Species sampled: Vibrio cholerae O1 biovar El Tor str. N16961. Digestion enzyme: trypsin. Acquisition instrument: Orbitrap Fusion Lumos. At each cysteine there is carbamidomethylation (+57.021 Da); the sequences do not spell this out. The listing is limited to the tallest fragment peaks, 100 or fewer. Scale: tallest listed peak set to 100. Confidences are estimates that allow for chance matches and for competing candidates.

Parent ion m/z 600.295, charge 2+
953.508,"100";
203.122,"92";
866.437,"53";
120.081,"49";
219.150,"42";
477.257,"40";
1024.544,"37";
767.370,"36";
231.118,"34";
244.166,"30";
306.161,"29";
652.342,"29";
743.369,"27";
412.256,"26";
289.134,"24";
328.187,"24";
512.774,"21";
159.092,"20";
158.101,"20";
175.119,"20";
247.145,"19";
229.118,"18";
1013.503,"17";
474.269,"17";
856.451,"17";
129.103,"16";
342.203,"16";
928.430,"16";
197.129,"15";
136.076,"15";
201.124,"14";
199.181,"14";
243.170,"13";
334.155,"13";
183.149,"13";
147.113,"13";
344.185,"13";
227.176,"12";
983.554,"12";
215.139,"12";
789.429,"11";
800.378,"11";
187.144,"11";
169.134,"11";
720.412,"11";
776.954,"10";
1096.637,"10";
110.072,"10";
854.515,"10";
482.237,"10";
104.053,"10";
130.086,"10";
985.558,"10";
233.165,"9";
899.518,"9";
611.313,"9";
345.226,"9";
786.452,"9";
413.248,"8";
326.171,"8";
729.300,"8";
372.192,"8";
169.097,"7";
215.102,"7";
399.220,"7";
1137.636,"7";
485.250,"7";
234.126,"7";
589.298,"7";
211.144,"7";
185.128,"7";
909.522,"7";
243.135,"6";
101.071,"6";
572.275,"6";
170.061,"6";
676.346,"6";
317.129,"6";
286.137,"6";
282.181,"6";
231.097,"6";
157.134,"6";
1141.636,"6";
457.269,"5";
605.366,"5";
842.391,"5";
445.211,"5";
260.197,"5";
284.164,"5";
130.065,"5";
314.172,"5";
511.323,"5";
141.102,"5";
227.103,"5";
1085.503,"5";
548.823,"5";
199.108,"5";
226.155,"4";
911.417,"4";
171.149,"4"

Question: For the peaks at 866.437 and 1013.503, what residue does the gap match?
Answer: The spacing of 147.066 matches phenylalanine (F), whose residue mass is 147.068.

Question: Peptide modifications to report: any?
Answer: No.

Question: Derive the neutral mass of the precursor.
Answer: Neutral mass = 2 × (m/z − 1.00728) = 1198.575 Da.

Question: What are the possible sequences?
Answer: WFVDGLYSGR (confident)

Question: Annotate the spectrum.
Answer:
| m/z | ion |
|---|---|
| 175.12 | y1 |
| 482.24 | y4 |
| 652.34 | y6 |
| 767.37 | y7 |
| 866.44 | y8 |
| 1013.50 | y9 |
| 334.16 | b2 |
| 306.16 | a2 |
| 120.08 | imm. F |
| 136.08 | imm. Y |
| 159.09 | imm. W |

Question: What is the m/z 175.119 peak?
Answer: That's y1 at m/z 175.119, in other words the last residue (R), charge 1+.

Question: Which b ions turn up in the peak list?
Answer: b2.

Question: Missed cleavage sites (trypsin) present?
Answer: None present.